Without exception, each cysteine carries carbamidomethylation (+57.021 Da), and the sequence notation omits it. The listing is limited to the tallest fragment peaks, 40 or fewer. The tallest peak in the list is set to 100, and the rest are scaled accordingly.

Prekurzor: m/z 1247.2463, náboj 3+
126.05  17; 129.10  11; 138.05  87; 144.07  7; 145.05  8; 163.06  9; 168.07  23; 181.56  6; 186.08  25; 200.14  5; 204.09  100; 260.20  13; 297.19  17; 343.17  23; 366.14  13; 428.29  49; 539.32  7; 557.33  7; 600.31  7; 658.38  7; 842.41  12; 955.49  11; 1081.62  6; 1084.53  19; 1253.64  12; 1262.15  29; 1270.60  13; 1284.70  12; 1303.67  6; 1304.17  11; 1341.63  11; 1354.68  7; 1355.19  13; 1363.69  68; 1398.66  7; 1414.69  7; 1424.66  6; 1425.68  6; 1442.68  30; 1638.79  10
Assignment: RADGTVNQIEGEATPVN(HexNAc2Hex5)LTEPAKL (prob. 90%)
Chemical formula: C153H255N33O74
Monoisotopic mass: 3738.7205 Da
Precursor mass error: -0.9 ppm
Share of listed intensity explained: 84%
Residues the ladder does not order: R1-D3, G4-V6, N7-Q8, G11-E12, P15-V16, N17-L18, P21-A22, K23-L24
Assignments:
  204.09 HexNAc
  138.05 HexNAc fragment
  1363.69 Y1 2+
  428.29 y4
  1442.68 b14
  1262.15 Y0 2+
  186.08 HexNAc-H2O
  168.07 HexNAc-2H2O
  343.17 b3
  1084.53 b10
  297.19 internal-PAK
  260.20 y2
  366.14 HexHexNAc
  1270.60 b12
  842.41 b8
  1341.63 b13
  955.49 b9
  1638.79 b16
  144.07 HexNAc fragment
  658.38 y6
  557.33 y5
  600.31 b6
  1414.69 a14
  539.32 y5-H2O
  1081.62 y10
  1425.68 b14-NH3
  1424.66 b14-H2O
  200.14 internal-AK

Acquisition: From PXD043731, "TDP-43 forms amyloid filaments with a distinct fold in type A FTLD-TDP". Sample source (organism): Homo sapiens. Digested with chymotrypsin. Data were collected with HCD fragmentation on Orbitrap Eclipse.